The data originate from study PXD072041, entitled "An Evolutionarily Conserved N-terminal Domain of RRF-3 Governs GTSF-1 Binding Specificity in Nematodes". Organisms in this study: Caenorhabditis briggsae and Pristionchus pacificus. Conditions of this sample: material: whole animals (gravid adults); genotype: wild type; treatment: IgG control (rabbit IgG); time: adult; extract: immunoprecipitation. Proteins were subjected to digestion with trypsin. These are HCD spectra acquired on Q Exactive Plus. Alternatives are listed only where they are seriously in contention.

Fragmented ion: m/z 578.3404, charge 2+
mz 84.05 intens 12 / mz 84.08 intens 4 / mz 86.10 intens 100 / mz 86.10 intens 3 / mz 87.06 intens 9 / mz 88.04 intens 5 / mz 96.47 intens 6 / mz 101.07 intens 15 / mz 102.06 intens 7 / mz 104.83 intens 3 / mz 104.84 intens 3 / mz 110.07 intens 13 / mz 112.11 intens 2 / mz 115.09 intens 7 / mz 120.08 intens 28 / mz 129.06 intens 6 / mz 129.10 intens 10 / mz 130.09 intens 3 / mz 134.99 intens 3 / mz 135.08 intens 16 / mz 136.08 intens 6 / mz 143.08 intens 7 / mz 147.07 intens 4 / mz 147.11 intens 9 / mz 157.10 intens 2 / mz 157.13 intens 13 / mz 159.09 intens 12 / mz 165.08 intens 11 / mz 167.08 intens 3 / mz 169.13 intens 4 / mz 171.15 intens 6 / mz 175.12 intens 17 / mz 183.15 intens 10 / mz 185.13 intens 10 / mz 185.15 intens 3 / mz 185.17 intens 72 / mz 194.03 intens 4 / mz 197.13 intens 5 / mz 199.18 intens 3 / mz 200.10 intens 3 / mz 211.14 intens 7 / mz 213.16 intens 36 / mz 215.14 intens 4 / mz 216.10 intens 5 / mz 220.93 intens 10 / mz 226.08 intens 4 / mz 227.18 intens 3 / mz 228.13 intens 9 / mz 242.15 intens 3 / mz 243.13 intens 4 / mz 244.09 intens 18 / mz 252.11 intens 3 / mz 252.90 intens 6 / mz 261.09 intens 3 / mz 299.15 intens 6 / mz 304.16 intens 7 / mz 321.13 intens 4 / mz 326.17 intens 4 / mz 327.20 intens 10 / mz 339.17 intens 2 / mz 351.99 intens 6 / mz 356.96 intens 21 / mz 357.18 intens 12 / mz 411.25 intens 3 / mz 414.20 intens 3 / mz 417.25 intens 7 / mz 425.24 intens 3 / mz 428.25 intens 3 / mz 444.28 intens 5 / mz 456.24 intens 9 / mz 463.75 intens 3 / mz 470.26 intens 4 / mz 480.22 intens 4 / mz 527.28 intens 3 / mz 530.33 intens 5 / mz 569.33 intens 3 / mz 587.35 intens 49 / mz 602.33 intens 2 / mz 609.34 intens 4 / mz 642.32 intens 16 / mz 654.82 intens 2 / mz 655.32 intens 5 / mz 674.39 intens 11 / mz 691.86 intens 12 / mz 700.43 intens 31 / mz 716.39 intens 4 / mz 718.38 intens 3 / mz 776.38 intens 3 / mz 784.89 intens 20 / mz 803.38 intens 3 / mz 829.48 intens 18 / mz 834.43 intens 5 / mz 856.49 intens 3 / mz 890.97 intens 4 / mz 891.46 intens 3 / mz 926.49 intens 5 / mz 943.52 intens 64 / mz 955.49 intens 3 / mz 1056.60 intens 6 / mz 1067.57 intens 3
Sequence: VLNELGLIER
Probability correct: 0.99
Modified residues: none; Mass error: +0.3 ppm; Bonds covered: 9 of 9; Protein match: glucuronosyltransferase (WBGene00113460, A0A2A6CZ60); Residues: 1789-1798; Species: Pristionchus pacificus; Observed mass: 1154.666 Da
Assignments:
y1	175.12
y2	304.16
y3	417.25
y4	530.33
y5	587.35
y6	700.43
y7	829.48
y8	943.52
y9	1056.60
b2	213.16
b3	327.20
b4	456.24
b5	569.33
y8-NH3	926.49
y8-NH3++	463.75
a2	185.17
LI-CO internal	199.18
EL-CO internal	215.14
NE-CO internal	216.10
NE-H2O internal	226.08
LI internal	227.18
LN internal	228.13
EL internal	243.13
NE internal	244.09
LNE-H2O internal	339.17
LNE internal	357.18
NELG internal	414.20
LNEL internal	470.26
imm(E-H2O)	84.05
imm(L/I)	86.10
imm(N)	87.06
imm(E)	102.06